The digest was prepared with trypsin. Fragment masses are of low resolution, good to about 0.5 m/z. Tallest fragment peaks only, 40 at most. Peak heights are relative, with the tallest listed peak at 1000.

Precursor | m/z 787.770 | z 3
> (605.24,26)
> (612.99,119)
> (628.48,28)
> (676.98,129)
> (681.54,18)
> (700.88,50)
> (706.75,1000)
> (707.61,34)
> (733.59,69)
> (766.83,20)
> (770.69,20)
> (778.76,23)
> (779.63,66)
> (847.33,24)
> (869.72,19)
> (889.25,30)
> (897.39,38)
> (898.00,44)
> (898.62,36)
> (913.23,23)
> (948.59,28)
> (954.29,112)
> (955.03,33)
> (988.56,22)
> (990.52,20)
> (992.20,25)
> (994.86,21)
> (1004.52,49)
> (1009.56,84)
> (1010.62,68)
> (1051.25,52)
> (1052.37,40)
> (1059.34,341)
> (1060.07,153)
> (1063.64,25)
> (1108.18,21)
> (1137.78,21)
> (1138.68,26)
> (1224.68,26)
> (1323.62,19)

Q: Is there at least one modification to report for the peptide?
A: Yes, this peptide has oxidation on M15.

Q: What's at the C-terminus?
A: Lysine, K.

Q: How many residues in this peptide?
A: The peptide has 21 residues.

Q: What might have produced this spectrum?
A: MLPIITNLIKPDAAM[+15.9949]VSYINK (99%)

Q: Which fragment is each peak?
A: 612.99 (y11++); 676.98 (y12++); 706.75 (y19+++); 733.59 (y13++); 897.39 (y16++); 913.23 (b17++); 954.29 (y17++); 1009.56 (b9+); 1051.25 (b19++); 1059.34 (y19++); 1108.18 (b20++); 1137.78 (b10+); 1224.68 (y11+)

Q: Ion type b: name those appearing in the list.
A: b9, b10, b17, b19 and b20.

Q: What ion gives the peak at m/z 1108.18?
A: Ion: b20++. m/z: 1108.18. Corresponds to the first 20 residues (MLPIITNLIKPDAAMVSYIN), charge 2+.

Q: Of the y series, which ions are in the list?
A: y11, y12, y13, y16, y17 and y19.

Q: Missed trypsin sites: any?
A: No.